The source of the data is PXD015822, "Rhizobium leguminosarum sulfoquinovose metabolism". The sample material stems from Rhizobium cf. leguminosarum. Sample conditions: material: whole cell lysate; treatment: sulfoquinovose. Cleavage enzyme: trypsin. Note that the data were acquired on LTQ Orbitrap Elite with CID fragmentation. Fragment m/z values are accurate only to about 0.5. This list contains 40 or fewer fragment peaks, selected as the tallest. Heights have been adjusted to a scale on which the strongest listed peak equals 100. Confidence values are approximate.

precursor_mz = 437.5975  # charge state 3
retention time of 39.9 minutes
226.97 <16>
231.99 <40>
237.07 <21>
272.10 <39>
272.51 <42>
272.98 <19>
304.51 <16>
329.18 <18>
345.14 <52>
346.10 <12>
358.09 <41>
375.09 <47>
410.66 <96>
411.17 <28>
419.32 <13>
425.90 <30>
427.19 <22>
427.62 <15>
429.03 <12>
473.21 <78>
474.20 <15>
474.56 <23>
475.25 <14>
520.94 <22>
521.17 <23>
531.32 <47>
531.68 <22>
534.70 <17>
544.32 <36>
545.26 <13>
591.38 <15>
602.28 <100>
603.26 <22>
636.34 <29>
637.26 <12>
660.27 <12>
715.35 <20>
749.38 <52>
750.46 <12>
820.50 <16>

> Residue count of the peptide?
Its length is 12 residues.

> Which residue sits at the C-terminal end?
That is arginine (R).

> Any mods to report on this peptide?
Negative.

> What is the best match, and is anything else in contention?
* ELSKPVLAQIGR | near certain, 99%

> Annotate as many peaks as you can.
[(473.21, "y(4)"), (345.14, "y(3)"), (531.32, "b(10)-H2O++"), (231.99, "y(2)"), (544.32, "y(5)"), (636.34, "b(6)-H2O"), (427.19, "y(8)++"), (237.07, "y(4)++"), (329.18, "y(6)++"), (534.70, "y(10)++"), (474.20, "y(4) iso1"), (591.38, "y(11)++"), (545.26, "y(5) iso1"), (637.26, "b(6)-H2O iso1")]